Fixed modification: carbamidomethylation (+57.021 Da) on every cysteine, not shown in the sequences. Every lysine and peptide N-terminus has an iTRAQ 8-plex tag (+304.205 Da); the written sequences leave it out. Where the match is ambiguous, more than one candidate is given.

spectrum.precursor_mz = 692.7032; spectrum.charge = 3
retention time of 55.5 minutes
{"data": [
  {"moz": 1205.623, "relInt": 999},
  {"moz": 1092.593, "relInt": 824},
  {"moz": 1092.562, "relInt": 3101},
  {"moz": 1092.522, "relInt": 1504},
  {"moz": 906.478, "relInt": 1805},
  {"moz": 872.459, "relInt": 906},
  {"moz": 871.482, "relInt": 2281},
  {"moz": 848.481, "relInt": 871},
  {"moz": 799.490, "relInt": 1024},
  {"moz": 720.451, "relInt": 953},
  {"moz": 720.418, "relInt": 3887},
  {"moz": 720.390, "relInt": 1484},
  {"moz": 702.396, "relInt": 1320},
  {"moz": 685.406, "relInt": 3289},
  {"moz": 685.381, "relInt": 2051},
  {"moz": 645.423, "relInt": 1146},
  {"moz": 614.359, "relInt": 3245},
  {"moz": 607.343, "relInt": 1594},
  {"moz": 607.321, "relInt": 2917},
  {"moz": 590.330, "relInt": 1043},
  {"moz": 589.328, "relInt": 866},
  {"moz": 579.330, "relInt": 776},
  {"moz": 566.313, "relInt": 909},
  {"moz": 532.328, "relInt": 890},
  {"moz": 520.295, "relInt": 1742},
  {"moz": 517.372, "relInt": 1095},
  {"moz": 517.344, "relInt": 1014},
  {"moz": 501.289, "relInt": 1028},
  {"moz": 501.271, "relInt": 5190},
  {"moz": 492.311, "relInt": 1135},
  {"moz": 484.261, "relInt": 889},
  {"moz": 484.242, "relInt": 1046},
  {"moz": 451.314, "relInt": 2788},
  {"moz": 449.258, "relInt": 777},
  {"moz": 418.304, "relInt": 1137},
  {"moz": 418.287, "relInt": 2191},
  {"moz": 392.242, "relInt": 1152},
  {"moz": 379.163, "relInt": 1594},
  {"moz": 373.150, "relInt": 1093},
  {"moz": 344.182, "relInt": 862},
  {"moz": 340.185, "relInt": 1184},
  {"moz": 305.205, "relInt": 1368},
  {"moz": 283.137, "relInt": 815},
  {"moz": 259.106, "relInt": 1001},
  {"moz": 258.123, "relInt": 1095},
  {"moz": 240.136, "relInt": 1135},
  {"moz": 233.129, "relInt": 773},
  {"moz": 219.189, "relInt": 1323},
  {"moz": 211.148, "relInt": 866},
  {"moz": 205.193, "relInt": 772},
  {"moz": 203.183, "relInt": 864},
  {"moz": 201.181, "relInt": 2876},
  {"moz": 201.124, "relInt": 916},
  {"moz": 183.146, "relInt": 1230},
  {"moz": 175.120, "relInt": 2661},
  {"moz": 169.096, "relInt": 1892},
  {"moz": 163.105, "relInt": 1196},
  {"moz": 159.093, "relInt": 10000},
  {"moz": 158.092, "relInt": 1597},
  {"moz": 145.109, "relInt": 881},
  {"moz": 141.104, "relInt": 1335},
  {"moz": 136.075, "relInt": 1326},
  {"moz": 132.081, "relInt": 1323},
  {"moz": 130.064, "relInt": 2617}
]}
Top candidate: SGASLWADLWAIPAASR [high]
Calculated monoisotopic mass: 2075.1107 Da
Mass error: -11.0 ppm
Explained intensity: 48%
Bonds covered: 11 of 16
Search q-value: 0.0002
Order not fixed by the main ion series: W6-D8, P13-S16
Identified fragments: 158.092: y1-17, 159.093: Imm-W, 169.096: int(PA), 175.120: y1, 201.124: int(SL), 258.123: int(WA), 373.150: int(WAD), 392.242: b1, 449.258: b2, 484.242: y5-17, 492.311: a3, 501.271: y5, 520.295: b3, 589.328: b4-18, 607.343: b4, 614.359: y6, 685.406: y7, 702.396: b5-18, 720.418: b5, 871.482: y8, 1092.562: b8, 1205.623: b9

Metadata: Organism(s): Arachis hypogaea. Sample details: run type: fraction series; material: shell; extract: high-pH reversed-phase peptide fraction; itraq channels: mixed treatment conditions. Peptides were generated by digestion with trypsin. Instrument: TripleTOF 5600.